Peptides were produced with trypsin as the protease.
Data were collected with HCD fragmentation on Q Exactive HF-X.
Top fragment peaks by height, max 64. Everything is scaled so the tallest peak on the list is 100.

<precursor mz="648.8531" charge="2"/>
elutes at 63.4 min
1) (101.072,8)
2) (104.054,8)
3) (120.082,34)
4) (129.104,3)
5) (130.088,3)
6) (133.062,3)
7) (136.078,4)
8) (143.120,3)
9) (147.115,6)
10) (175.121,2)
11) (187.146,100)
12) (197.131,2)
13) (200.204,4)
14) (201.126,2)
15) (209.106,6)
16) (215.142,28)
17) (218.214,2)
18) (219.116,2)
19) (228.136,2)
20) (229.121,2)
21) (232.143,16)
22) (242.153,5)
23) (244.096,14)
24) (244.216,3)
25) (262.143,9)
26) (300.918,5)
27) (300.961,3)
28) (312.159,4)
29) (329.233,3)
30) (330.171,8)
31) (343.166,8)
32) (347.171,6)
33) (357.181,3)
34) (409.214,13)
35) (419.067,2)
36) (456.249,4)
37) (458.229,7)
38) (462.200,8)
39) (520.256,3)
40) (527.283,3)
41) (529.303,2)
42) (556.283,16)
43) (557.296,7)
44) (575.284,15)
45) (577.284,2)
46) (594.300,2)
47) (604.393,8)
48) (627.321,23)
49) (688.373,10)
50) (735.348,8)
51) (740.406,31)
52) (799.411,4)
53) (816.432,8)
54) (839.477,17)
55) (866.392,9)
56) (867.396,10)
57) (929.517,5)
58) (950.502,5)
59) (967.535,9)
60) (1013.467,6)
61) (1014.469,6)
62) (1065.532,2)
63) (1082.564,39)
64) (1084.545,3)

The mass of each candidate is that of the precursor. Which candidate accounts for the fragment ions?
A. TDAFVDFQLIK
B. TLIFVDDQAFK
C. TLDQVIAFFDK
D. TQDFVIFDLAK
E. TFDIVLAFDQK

(C)

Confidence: 0.99
Peak annotations:
147.115 → y1
262.143 → y2
409.214 → y3
556.283 → y4
627.321 → y5
740.406 → y6
839.477 → y7
967.535 → y8
1082.564 → y9
215.142 → b2
330.171 → b3
458.229 → b4
557.296 → b5
129.104 → y1-H2O
130.088 → y1-NH3
950.502 → y8-NH3
1065.532 → y9-NH3
197.131 → b2-H2O
312.159 → b3-H2O
187.146 → a2
529.303 → a5
201.126 → int. LD-CO
219.116 → int. AF
228.136 → int. QV
229.121 → int. LD
244.096 → int. DQ
343.166 → int. DQV
357.181 → int. LDQ
456.249 → int. LDQV
101.072 → immonium Q
120.082 → immonium F
Apparently also in the isolation window: AHPDVTNMFLQILDDGR/3 at m/z 648.00, with y1 175.121, b2 209.106, y2 232.143, y3 347.171, y4 462.200, b5 520.256, y5 575.284, y6 688.373, b7 735.348, y7 816.432, b8 866.392, y8 929.517, b9 1013.467